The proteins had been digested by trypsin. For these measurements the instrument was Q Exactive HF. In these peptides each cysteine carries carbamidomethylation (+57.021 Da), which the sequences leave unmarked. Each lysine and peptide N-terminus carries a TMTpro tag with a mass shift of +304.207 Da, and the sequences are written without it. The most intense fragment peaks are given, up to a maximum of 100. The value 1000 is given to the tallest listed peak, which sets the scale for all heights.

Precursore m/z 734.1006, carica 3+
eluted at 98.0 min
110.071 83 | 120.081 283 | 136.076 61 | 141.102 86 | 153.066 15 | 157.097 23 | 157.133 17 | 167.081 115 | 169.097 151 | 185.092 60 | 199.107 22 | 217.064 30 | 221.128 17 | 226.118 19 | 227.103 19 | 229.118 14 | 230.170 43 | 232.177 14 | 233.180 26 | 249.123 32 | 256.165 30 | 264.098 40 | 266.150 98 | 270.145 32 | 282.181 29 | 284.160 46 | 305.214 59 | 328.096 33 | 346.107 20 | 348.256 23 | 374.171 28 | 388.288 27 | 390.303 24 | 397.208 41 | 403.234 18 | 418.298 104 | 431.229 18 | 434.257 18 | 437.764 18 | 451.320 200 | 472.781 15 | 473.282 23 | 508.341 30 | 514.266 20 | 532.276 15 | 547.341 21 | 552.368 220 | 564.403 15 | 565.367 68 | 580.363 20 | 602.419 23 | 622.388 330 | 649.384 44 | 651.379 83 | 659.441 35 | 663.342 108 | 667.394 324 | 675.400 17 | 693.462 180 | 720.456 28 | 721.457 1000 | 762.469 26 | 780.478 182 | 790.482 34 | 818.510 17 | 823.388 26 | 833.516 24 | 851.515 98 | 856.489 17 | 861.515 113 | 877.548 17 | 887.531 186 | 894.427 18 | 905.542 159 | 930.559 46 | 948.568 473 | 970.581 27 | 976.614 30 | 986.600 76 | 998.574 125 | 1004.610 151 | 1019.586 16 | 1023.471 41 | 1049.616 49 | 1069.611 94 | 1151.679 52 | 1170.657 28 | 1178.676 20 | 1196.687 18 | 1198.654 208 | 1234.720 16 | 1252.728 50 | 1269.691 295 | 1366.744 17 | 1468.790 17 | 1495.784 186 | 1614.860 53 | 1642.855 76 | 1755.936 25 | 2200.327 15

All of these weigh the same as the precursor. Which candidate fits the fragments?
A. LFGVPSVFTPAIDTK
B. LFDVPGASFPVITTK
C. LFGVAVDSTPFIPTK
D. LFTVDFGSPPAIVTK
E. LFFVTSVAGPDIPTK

The answer is A.

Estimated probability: 99%
Ions assigned: 120.081 immonium F; 141.102 PA-CO internal; 157.097 GV internal; 167.081 PS-H2O internal; 169.097 PA internal; 185.092 PS internal; 199.107 TP internal; 221.128 FT-CO internal; 229.118 ID internal; 249.123 FT internal; 266.150 VPS-H2O internal; 270.145 TPA internal; 282.181 PAI internal; 284.160 VPS internal; 305.214 cleaved tag; 390.303 a1; 397.208 PAID internal; 418.298 b1; 431.229 PSVF internal; 451.320 y1; 532.276 PSVFT internal; 552.368 y2; 565.367 b2; 622.388 b3; 649.384 y3-H2O; 667.394 y3; 693.462 a4; 721.457 b4; 762.469 y4-H2O; 780.478 y4; 818.510 b5; 851.515 y5; 877.548 a6; 887.531 b6-H2O; 905.542 b6; 930.559 y6-H2O; 948.568 y6; 976.614 a7; 986.600 b7-H2O; 1004.610 b7; 1049.616 y7; 1151.679 b8; 1178.676 y8-H2O; 1196.687 y8; 1234.720 b9-H2O; 1252.728 b9